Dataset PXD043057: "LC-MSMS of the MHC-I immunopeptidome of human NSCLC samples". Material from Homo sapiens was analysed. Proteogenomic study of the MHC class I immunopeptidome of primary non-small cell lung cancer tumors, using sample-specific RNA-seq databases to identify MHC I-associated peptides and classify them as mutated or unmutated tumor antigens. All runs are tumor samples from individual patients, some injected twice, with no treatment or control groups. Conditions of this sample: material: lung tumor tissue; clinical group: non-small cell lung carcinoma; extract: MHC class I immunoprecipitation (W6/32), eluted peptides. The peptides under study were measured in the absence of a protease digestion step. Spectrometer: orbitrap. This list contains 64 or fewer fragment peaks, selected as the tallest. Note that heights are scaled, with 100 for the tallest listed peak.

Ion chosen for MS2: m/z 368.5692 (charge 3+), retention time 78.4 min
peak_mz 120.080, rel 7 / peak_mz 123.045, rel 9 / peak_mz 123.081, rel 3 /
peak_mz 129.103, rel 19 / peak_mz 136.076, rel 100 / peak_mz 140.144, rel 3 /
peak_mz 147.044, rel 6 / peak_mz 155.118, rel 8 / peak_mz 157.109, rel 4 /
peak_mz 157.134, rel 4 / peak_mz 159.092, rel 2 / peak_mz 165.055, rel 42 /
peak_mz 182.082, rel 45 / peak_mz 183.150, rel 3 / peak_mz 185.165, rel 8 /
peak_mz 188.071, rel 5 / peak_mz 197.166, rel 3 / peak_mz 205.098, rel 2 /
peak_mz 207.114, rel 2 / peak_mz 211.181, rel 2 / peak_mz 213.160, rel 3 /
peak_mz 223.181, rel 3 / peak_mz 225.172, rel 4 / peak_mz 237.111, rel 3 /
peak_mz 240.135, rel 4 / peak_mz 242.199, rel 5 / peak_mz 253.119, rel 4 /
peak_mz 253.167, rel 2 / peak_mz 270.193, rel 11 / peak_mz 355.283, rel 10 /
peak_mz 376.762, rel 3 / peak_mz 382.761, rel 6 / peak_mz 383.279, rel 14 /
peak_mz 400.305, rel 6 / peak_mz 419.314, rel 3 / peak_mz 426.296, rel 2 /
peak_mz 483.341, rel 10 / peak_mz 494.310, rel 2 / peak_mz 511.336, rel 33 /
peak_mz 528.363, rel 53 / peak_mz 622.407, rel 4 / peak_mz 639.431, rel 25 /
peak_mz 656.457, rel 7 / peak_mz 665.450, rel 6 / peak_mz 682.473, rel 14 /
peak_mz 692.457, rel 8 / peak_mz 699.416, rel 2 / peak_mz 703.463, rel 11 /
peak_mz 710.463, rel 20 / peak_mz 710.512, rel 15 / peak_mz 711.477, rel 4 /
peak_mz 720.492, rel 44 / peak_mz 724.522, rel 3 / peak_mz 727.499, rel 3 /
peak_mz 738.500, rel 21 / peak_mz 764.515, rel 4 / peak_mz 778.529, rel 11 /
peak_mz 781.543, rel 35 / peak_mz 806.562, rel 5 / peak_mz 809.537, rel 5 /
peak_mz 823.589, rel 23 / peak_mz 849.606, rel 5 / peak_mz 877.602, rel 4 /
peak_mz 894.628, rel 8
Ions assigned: y1 = 182.082, y2 = 253.119, b2 = 270.193, b3 = 383.279, b4 = 511.336, b5 = 639.431, b6 = 738.500, b7++ = 426.296, b2-NH3 = 253.167, b4-NH3 = 494.310, b5-NH3 = 622.407, b6-H2O = 720.492, a2 = 242.199, a3 = 355.283, a4 = 483.341, int(VL-CO) = 185.165, int(VL) = 213.160, imm(Y) = 136.076
Rank 1: RLLQKVLAY
Posterior probability: 0.99
Chemical formula: C52H90N14O12 | Mass error: -0.4 ppm | Protein match: Protein Smaug homolog 2 (SAMD4B, Q5PRF9) | Residues: 103-111 | Species: Homo sapiens | Precursor neutral mass: 1102.686 Da